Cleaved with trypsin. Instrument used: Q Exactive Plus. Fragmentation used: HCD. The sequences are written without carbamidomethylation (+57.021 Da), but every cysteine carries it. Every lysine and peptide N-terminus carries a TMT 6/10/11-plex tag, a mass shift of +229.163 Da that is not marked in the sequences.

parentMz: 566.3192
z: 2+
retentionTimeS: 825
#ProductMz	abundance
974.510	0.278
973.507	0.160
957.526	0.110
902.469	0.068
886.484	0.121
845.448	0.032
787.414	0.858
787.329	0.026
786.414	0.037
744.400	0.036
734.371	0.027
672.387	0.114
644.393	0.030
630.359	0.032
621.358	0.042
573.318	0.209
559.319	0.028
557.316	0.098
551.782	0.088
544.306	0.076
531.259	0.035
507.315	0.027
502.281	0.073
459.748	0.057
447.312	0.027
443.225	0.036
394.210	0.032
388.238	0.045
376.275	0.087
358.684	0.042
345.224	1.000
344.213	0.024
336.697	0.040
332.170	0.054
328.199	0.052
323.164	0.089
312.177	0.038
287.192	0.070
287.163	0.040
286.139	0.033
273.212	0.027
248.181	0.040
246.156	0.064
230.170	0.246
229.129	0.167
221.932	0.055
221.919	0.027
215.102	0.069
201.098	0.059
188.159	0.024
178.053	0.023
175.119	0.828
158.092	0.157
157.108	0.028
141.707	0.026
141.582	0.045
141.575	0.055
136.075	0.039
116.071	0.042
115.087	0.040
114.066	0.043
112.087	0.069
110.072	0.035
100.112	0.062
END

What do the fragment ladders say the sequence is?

For the precursor at m/z 566.3192 in charge state 2+, the neutral mass is 1130.624 Da.

From a start of water plus a proton (19.018), the y ions read from the C-terminal end:
y1 175.119: +156.101 = R
y2 246.156: +71.037 = A
y3 345.224: +99.068 = V
y5 559.319: +214.095 = a gap that could be D + V
y6 630.359: +71.040 = A
y7 744.400: +114.041 = N
y8 845.448: +101.048 = T
Gap from the last y ion to MH+: 286.18 = G with the terminal +229.16

In the b series, reading runs from the N-terminus and begins at a proton (1.007):
b1 287.192: +286.185 = G with the terminal +229.16
b2 388.238: +101.046 = T
b3 502.281: +114.043 = N
b4 573.318: +71.037 = A
b5 672.387: +99.069 = V
b6 787.414: +115.027 = D
b7 886.484: +99.070 = V
b8 957.526: +71.042 = A
Beyond the last b ion, up to the whole peptide (MH+, less water): 156.09 = R

The peptide that matches is GTNAVDVAR, with a calculated mass of 1130.625 Da.

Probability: 99%
Identified fragments: y1 (175.12), y2 (246.16), y3 (345.22), y5 (559.32), y6 (630.36), y7 (744.40), y8 (845.45), b1 (287.19), b2 (388.24), b3 (502.28), b4 (573.32), b5 (672.39), b6 (787.41), b7 (886.48), b8 (957.53), y1-H2O (157.11), y1-NH3 (158.09), y2-NH3 (229.13), y3-NH3 (328.20), y4-NH3 (443.23), a5 (644.39), prec-H2O^2 (557.32), internal VD (215.10), internal AVD (286.14), imm. R-NH3 (112.09), whole tag (230.17)